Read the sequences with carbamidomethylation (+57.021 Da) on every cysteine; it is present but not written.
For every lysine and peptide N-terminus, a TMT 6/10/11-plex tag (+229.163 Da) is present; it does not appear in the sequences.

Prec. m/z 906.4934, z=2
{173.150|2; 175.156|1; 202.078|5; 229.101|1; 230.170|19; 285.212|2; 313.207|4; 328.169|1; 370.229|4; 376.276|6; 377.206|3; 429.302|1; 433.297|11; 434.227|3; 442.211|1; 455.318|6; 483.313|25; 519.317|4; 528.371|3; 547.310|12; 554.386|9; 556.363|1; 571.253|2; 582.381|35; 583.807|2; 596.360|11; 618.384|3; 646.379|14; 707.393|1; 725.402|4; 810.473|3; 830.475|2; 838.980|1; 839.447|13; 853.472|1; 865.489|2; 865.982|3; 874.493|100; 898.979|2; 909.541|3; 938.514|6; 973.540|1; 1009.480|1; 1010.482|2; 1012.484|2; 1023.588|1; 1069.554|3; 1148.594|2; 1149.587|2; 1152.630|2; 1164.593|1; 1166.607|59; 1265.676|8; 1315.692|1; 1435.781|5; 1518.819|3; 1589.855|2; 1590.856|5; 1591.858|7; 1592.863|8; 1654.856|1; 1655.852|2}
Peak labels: [(376.276, "y1"), (433.297, "y2"), (596.360, "y3"), (725.402, "y4"), (839.447, "y5"), (938.514, "y6"), (1069.554, "y7"), (1166.607, "y8"), (583.807, "y8^2"), (1265.676, "y9"), (1435.781, "y11"), (377.206, "b1"), (434.227, "b2"), (547.310, "b3"), (646.379, "b4"), (973.540, "b7"), (707.393, "y4-H2O"), (1148.594, "y8-H2O"), (1149.587, "y8-NH3"), (370.229, "b2-CH4SO"), (483.313, "b3-CH4SO"), (582.381, "b4-CH4SO"), (810.473, "b6-CH4SO"), (909.541, "b7-CH4SO"), (1023.588, "b8-CH4SO"), (1152.630, "b9-CH4SO"), (1315.692, "b10-CH4SO"), (519.317, "a3"), (618.384, "a4"), (874.493, "prec-CH4SO^2"), (328.169, "VPM internal"), (442.211, "PMVN internal"), (571.253, "PMVNE internal"), (230.170, "intact tag")]
Ranking:
1. M[Oxidation]GLVPMVNEYGK: 0.99
Mods: oxidation on M1 | Elemental formula: C75[13C]8H136N16[15N]2O22S2 | Error: -0.3 ppm | Matched intensity: 82% | Measured neutral mass: 1810.972 Da

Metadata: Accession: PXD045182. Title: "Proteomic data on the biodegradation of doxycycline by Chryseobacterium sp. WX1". The sample was taken from Chryseobacterium sp. P567. Experimental condition: strain: WX1; material: cells; time: 24 h; medium: doxycycline degradation medium. Protein cleavage by trypsin. Fragmentation by HCD; spectra measured on Orbitrap Exploris 480.